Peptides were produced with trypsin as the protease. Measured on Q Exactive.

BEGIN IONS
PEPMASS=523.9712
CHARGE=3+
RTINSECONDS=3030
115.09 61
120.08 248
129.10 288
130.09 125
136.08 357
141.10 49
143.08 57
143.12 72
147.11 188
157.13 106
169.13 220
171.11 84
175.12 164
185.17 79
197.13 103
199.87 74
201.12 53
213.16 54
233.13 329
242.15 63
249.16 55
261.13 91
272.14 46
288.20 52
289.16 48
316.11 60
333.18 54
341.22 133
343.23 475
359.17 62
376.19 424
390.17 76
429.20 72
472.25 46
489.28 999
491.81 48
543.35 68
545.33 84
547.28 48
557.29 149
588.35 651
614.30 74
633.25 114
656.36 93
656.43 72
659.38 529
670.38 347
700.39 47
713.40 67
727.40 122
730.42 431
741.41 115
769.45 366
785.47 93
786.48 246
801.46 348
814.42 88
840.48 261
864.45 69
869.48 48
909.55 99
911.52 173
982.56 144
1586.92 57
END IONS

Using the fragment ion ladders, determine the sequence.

The precursor ion (m/z 523.9712, charge 3+) has a neutral mass of 1568.892 Da.

y series, C-terminal end first, starting from the mass of water plus a proton (19.018):
y1 175.12: +156.10 = R
y2 289.16: +114.04 = N
y3 376.19: +87.03 = S
y4 489.28: +113.09 = L/I
y5 588.35: +99.07 = V
y6 659.38: +71.03 = A
y7 730.42: +71.04 = A
y8 801.46: +71.04 = A
Between the last y ion and the whole peptide (MH+): 768.44 = an unresolved gap

b series, read from the N-terminus, beginning at a proton (1.007):
b ion 557.29: +556.28 = an unresolved gap
b ion 670.38: +113.09 = L/I
b ion 769.45: +99.07 = V
b ion 840.48: +71.03 = A
b ion 911.52: +71.04 = A
b ion 982.56: +71.04 = A

These singly charged ions give only part of the sequence: (556.28 Da)LVAAAVLSNR. Leu and Ile weigh the same, so both are written L.

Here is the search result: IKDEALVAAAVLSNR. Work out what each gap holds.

The gap of 556.28 is IKDEA, calculated 556.286.
Peptide mass: 1568.889 Da (calculated).

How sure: confident, 98%
Ion assignments: 115.09 internal-AA-CO, 143.08 internal-AA, 143.12 internal-VA-CO, 171.11 internal-VA, 175.12 y1, 185.17 internal-LV-CO, 201.12 internal-LS, 213.16 internal-LV, 242.15 internal-VAA, 272.14 y2-NH3, 289.16 y2, 316.11 internal-DEA, 359.17 y3-NH3, 376.19 y3, 429.20 internal-DEAL, 472.25 y4-NH3, 489.28 y4, 557.29 b5, 588.35 y5, 659.38 y6, 670.38 b6, 713.40 y7-NH3, 730.42 y7, 769.45 b7, 801.46 y8, 840.48 b8, 911.52 b9, 982.56 b10